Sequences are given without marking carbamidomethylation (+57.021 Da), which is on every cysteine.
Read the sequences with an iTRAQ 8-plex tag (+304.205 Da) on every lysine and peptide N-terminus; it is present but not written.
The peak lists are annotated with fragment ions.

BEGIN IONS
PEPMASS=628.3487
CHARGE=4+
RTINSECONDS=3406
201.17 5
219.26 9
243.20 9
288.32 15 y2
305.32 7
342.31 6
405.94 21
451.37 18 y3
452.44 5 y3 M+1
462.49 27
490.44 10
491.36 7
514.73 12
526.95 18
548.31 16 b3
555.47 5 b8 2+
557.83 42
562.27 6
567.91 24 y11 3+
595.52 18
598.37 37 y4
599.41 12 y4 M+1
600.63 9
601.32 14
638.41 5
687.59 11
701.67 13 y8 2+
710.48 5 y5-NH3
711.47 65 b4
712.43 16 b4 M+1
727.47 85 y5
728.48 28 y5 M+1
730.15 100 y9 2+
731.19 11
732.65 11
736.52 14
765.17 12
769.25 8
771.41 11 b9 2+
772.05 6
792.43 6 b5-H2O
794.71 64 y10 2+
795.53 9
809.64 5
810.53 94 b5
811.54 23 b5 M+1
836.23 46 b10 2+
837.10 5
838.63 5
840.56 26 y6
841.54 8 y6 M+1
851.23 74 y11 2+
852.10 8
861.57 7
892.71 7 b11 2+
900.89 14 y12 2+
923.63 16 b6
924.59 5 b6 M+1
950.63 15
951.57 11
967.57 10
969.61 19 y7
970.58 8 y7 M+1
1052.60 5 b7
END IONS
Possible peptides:
#1 ADGYVLEGKELEFYLR (99%)
Mods: only the fixed ones
Theoretical neutral mass: 2509.3678 Da
Precursor error: -0.8 ppm
Matched intensity: 70%
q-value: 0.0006

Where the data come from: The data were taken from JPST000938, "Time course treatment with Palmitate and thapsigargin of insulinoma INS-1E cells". Sample species: Rattus rattus. Sample conditions: material: INS-1E insulinoma cells; strain: INS-1E. Protein cleavage by trypsin. Spectra from LTQ Orbitrap Velos, fragmentation method CID. Expect fragment mass errors of up to 0.5 m/z.